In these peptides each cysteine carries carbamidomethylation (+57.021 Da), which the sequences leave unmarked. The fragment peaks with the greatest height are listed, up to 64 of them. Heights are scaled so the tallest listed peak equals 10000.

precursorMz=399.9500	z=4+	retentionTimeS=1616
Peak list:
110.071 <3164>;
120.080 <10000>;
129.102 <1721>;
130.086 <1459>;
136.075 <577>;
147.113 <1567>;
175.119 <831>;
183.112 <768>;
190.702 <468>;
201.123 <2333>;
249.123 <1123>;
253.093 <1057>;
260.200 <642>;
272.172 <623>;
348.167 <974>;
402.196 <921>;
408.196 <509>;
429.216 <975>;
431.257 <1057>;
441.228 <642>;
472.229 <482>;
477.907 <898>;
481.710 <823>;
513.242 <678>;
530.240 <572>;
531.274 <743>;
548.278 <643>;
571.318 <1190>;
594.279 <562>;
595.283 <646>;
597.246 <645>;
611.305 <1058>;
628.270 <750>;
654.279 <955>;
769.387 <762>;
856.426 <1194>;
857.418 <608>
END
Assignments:
147.113  y1 +K
260.200  y2 +L
431.257  y4 +NG
769.387  y7 +SNH
856.426  y8 +S
611.305  y11++ +HDI
513.242  b4
628.270  b5 +D
129.102  y1-H2O
130.086  y1-NH3
249.123  a2
183.112  int. IS-H2O
201.123  int. IS
253.093  int. HD
402.196  int. ISSN
110.071  Imm-H
120.080  Imm-F
Ranking:
1. FEVHDISSNHNGLK, 99%
Modified residues: none
Formula: C69H105N21O23
Backbone bonds with an ion: 8 of 13
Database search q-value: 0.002

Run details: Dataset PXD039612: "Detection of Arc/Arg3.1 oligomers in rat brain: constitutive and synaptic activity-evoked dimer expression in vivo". The biological source of the sample is Rattus norvegicus. The peptides come from proteins digested with trypsin. Data were collected with HCD fragmentation on Orbitrap Exploris 480.